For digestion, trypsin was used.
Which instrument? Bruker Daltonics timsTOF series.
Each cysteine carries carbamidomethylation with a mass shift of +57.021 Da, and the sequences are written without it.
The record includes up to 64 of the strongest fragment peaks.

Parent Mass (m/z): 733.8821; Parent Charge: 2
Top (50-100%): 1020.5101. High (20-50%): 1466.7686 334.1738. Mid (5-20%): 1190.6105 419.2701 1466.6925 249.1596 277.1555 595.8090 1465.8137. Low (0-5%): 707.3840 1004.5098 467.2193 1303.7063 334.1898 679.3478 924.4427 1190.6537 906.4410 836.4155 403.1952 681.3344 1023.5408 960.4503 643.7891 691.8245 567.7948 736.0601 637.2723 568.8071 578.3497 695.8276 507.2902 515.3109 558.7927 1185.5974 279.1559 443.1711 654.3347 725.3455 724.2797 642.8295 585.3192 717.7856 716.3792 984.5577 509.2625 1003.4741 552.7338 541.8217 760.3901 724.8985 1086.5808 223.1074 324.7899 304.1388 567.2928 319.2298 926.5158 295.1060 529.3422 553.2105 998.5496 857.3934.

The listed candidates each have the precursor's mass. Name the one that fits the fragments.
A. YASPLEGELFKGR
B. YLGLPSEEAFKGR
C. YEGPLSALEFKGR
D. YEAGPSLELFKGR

B fits best. The number of matched b and y ions is 2 for A, 12 for B, 2 for C and 2 for D.

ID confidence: 99%
Peaks accounted for: a2 = 249.1596, b2 = 277.1555, b3 = 334.1738, y10-NH3++ = 558.7927, y10++ = 567.2928, y5 = 578.3497, y11++ = 595.8090, y6 = 707.3840, b7 = 760.3901, y7 = 836.4155, y8-NH3 = 906.4410, b9 = 960.4503, y9-NH3 = 1003.4741, y9 = 1020.5101, y11 = 1190.6105, y12 = 1303.7063, parent = 1466.7686